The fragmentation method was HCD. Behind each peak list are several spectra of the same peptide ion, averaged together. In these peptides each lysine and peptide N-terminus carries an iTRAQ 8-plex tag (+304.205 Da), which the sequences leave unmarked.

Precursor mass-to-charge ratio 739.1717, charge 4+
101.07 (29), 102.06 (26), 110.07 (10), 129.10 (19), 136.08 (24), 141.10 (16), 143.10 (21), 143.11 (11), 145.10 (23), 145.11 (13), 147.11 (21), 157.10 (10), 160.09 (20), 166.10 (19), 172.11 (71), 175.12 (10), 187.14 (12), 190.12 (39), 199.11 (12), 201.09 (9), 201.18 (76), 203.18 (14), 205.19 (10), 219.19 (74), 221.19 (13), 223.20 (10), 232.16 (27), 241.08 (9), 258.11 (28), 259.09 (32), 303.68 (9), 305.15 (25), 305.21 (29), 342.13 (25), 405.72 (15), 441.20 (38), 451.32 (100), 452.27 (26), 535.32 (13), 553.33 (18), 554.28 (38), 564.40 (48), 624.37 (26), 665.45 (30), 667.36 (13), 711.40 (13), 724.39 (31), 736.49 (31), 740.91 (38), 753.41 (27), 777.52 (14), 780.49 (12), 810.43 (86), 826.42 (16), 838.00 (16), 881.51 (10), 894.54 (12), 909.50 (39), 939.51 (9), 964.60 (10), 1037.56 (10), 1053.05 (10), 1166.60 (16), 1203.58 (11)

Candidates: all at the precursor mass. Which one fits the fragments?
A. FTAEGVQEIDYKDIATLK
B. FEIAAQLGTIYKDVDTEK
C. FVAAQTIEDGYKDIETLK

A (FTAEGVQEIDYKDIATLK). Matched b and y ions by option: 16 for A, 2 for B and 6 for C.

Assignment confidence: very high
Identified fragments: 101.07 immonium Q, 102.06 immonium E, 136.08 immonium Y, 258.11 int AEG, 305.21 whole tag, 451.32 y1, 535.32 b2-H2O, 553.33 b2, 564.40 y2, 624.37 b3, 665.45 y3, 711.40 int DYK, 736.49 y4, 753.41 b4, 780.49 y8^2, 810.43 b5, 826.42 int DYKD, 838.00 y9^2, 881.51 a6, 894.54 y10^2, 909.50 b6, 964.60 y6, 1037.56 b7, 1053.05 b13^2, 1166.60 b8